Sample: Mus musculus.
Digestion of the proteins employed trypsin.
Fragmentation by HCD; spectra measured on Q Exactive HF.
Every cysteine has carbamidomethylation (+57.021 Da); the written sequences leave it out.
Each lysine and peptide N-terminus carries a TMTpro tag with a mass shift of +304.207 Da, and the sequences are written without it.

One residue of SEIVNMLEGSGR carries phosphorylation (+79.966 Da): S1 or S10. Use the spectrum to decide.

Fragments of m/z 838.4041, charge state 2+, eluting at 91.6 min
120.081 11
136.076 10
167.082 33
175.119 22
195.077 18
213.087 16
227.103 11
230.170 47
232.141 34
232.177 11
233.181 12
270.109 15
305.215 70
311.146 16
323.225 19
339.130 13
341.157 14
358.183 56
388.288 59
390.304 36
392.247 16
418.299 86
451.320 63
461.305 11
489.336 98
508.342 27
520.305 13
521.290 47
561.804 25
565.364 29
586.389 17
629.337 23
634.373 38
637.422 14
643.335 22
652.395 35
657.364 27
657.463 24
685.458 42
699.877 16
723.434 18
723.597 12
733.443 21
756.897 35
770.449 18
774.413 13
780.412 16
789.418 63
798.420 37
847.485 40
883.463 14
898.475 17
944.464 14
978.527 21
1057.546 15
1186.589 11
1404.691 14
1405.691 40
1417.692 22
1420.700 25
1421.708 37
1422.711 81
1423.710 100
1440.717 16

Putting the modification on S10 matches b2+ at 521.290, b3+ at 634.373 and b5+ at 847.485; putting it on S1 does not. The residue carrying it is S10: SEIVNMLEGS(ph)GR.

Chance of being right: 0.99
Matched peaks: 305.215 = intact tag; 789.418 = precursor-H3PO4++; 358.183 = y4-H3PO4+; 521.290 = b2+; 847.485 = b5+; 634.373 = b3+; 232.141 = y2+; 175.119 = y1+; 978.527 = b6+; 733.443 = b4+; 392.247 = b1+; 1057.546 = y10-H3PO4+; 944.464 = y9-H3PO4+; 1186.589 = y11-H3PO4+